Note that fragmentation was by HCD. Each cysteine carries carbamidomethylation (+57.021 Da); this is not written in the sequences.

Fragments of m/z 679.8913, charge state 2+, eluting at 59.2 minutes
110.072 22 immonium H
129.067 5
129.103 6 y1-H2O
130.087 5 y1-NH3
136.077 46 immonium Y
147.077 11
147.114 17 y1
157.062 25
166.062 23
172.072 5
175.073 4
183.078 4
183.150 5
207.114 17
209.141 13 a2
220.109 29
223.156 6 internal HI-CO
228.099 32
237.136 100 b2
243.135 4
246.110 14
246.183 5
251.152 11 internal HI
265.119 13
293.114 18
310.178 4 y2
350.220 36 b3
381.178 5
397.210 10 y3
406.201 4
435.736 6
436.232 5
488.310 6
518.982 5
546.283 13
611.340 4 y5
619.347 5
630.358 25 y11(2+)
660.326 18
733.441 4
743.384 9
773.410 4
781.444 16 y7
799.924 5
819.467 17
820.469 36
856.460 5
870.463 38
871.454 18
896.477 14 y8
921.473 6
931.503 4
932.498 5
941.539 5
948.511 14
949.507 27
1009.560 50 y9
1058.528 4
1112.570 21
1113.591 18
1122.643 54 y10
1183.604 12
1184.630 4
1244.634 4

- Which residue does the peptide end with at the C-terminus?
  Residue: lysine (K).

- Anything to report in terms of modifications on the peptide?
  No reportable modification.

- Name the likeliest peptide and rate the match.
  VHILDGLTLSYK - 0.99

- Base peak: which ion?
  The identity of the m/z 237.136 peak is b2: the first 2 residues (VH), charge 1+.

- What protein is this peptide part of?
  Gamma-tubulin complex component 5 (TUBGCP5, Q96RT8), residues 793 to 804.

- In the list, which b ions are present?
  b2 and b3.